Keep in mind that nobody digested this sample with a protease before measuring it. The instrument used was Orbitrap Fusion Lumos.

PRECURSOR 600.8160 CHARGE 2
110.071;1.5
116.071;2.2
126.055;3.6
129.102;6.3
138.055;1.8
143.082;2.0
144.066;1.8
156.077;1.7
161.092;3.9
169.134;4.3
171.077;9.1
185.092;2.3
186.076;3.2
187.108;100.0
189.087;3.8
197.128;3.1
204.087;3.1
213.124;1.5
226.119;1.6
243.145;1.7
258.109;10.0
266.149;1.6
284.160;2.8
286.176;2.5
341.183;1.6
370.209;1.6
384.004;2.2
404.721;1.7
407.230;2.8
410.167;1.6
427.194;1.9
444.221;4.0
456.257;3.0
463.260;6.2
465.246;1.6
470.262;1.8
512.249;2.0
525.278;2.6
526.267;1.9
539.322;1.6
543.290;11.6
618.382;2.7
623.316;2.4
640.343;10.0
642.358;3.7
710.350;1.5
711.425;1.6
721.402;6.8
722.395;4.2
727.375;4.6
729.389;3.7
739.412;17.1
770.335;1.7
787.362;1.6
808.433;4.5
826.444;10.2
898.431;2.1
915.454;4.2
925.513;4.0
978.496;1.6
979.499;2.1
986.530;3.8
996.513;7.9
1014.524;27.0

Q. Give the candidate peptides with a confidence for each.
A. {"STSPVSNNKVPA": "confident"}

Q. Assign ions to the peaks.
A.
  161.092 a2
  169.134 int. PV-CO
  171.077 b2-H2O
  185.092 int. SP
  187.108 y2
  189.087 b2
  197.128 int. PV
  243.145 int. NK
  258.109 b3-H2O
  266.149 int. SPV-H2O
  284.160 int. SPV
  286.176 y3
  444.221 int. SNNK
  456.257 int. NNKV
  463.260 y9++
  512.249 int. PVSNN
  640.343 int. PVSNNK
  642.358 y6
  729.389 y7
  770.335 b8-NH3
  787.362 b8
  898.431 b9-NH3
  915.454 b9
  925.513 y9
  986.530 a10
  996.513 b10-H2O
  1014.524 b10

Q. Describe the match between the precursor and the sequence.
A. theoretical_mz=600.8146; error=+2.4 ppm.

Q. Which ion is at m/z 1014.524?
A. m/z 1014.524: b10, the first 10 residues (STSPVSNNKV), charge 1+.

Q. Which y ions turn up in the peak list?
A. y2, y3, y6, y7 and y9.

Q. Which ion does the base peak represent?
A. Peak at m/z 187.108, assigned y2: the last 2 residues (PA), charge 1+.